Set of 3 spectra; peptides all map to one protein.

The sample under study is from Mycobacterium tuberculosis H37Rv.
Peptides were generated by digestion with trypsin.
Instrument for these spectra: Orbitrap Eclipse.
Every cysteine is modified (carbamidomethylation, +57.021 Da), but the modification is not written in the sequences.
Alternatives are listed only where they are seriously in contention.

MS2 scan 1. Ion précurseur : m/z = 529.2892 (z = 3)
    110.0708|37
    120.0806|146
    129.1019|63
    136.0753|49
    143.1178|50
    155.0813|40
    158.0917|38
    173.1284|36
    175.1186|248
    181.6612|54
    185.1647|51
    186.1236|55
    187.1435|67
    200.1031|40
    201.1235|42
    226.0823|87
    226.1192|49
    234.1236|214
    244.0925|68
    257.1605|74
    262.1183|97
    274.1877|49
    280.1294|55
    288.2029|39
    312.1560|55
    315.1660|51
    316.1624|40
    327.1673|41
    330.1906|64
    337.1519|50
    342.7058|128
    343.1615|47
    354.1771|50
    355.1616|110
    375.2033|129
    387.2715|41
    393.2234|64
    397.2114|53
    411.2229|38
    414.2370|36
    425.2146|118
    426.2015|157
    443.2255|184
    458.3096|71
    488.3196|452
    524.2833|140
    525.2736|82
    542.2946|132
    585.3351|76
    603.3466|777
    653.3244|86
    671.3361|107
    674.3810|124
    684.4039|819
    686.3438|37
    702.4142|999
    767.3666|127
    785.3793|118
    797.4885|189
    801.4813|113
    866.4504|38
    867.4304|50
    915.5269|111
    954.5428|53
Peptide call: QATAAVENVVDTIVR, probability 99%
Peak annotations: y6 at 702.4142, y6-H2O at 684.4039, y5 at 603.3466, y4 at 488.3196, y1 at 175.1186, b5 at 443.2255, b5-NH3 at 426.2015, b6-H2O at 524.2833, b6 at 542.2946, y6-H2O^2 at 342.7058, b8-H2O at 767.3666, b5-H2O at 425.2146, b8 at 785.3793, y7 at 801.4813, y8 at 915.5269, b4-NH3 at 355.1616, b7 at 671.3361, int. EN-H2O at 226.0823, b7-H2O at 653.3244, y5-H2O at 585.3351, y2-NH3 at 257.1605, int. EN at 244.0925, int. ATAA at 315.1660, b4-H2O at 354.1771, y2 at 274.1877, int. VEN at 343.1615, y3 at 387.2715, b2 at 200.1031, y1-NH3 at 158.0917

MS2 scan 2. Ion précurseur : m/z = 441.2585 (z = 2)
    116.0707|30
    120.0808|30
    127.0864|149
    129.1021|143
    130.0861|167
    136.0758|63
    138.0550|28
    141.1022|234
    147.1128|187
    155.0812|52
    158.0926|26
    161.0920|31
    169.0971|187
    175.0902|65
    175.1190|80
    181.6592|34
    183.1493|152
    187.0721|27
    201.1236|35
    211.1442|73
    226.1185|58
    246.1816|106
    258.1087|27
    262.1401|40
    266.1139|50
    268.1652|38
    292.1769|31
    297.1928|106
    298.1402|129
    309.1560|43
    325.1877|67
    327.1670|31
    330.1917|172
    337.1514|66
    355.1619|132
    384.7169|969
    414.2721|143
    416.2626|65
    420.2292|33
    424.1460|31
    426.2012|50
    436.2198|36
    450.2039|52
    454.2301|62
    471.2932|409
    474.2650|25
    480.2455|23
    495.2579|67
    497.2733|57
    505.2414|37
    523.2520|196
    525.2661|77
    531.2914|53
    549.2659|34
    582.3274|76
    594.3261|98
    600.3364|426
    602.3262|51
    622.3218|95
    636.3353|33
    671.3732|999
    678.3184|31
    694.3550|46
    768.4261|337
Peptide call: LPAEGPAVK, probability 99%
Peak annotations: y7 at 671.3732, y8^2 at 384.7169, y6 at 600.3364, y5 at 471.2932, y8 at 768.4261, int. PA-CO at 141.1022, int. PAEGPA at 523.2520, int. PA at 169.0971, y1 at 147.1128, y1-NH3 at 130.0861, a2 at 183.1493, int. GP-CO at 127.0864, y4 at 414.2721, y1-H2O at 129.1021, int. PAEG at 355.1619, int. PAE at 298.1402, y2 at 246.1816, y6-H2O at 582.3274, b2 at 211.1442, int. GPAV at 325.1877, int. GPA at 226.1185, int. GP at 155.0812, int. PAV at 268.1652, b7 at 636.3353, int. AEG at 258.1087, int. EG at 187.0721

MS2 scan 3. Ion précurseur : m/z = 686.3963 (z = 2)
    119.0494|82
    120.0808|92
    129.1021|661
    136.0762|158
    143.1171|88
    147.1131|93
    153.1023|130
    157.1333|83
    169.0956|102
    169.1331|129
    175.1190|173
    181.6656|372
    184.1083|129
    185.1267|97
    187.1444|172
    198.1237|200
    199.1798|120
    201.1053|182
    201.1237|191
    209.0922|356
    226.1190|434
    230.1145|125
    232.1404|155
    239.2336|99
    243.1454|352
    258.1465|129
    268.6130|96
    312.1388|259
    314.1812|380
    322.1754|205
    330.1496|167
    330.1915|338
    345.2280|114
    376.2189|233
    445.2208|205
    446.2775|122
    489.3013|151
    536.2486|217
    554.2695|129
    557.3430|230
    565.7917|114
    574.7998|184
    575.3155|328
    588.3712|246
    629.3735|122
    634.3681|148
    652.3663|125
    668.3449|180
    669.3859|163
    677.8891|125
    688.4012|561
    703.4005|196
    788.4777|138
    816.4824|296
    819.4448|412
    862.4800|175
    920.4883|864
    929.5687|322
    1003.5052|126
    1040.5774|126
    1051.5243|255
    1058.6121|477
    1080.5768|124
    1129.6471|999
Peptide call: NKAELIDVLTQK, probability 99%
Peak annotations: y10 at 1129.6471, y1-H2O at 129.1021, y9 at 1058.6121, b2-NH3 at 226.1190, b3 at 314.1812, b2 at 243.1454, y8 at 929.5687, y7 at 816.4824, y5 at 588.3712, y3 at 376.2189, y6 at 703.4005, b6 at 669.3859, y4 at 489.3013, y2-NH3 at 258.1465, prec-NH3^2 at 677.8891, b6-NH3 at 652.3663, b10-NH3 at 1080.5768, y11^2 at 629.3735, y1 at 147.1131

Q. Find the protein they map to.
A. DNA-binding protein HupB (hupB, P9WMK7).

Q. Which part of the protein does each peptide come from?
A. NKAELIDVLTQK (4-15), QATAAVENVVDTIVR (22-36), LPAEGPAVK (97-105).

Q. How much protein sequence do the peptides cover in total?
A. 36 of 216 residues (17%).